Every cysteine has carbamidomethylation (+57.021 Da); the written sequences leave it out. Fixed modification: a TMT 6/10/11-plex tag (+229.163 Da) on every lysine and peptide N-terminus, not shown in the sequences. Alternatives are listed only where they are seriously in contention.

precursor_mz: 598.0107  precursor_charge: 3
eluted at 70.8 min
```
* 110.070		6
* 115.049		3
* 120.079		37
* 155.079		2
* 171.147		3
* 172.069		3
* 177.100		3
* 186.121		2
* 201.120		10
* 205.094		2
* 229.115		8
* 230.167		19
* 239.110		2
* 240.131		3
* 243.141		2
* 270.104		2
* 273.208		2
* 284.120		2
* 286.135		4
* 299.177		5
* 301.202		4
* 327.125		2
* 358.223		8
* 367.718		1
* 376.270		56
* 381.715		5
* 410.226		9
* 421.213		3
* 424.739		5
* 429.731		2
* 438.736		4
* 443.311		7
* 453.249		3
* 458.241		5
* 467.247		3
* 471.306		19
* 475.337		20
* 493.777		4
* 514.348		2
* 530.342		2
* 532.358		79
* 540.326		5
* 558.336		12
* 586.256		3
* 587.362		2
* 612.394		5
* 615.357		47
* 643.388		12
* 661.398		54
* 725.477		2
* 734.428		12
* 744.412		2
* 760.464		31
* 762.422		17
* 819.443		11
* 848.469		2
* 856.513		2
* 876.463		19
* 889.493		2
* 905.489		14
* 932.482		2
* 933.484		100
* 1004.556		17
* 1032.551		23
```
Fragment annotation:
376.27: y1 +K
475.34: y2 +V
532.36: y3 +G
661.40: y4 +E
760.46: y5 +V
301.20: b1 +A
358.22: b2 +G
471.31: b3 +I
558.34: b4 +S
615.36: b5 +G
762.42: b6 +F
819.44: b7 +G
876.46: b8 +G
933.48: b9 +G
1032.55: b10 +V
514.35: y3-H2O
643.39: y4-H2O
540.33: b4-H2O
744.41: b6-H2O
273.21: a1
443.31: a3
530.34: a4
587.36: a5
734.43: a6
848.47: a8
905.49: a9
1004.56: a10
115.05: int(GG)
172.07: int(GGG)
177.10: int(GF-CO)
201.12: int(IS)
205.09: int(GF)
229.12: int(VE)
286.14: int(VEG)
120.08: F immonium
230.17: whole tag
Possible sequences: {"AGISGFGGGVVEGVK": "99%"}
Modified residues: only the fixed ones; Elemental formula: C75[13C]8H136N18[15N]2O23; Theoretical neutral mass: 1791.0296 Da; Precursor error: -10.8 ppm; Bond coverage: 14 of 14; Taxon: Mus musculus; Residues whose order the peaks leave open: none

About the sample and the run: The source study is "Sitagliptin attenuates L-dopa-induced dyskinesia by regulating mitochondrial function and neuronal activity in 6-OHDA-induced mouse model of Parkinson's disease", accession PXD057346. The biological material was derived from Mus musculus. Sample conditions: run type: fraction series; material: striatum; mixed conditions: vehicle + L-dopa and sitagliptin + L-dopa; fraction: fraction 09. Proteins were proteolysed with trypsin. Mass spectrometer: Orbitrap Exploris 240. Fragmentation method: HCD.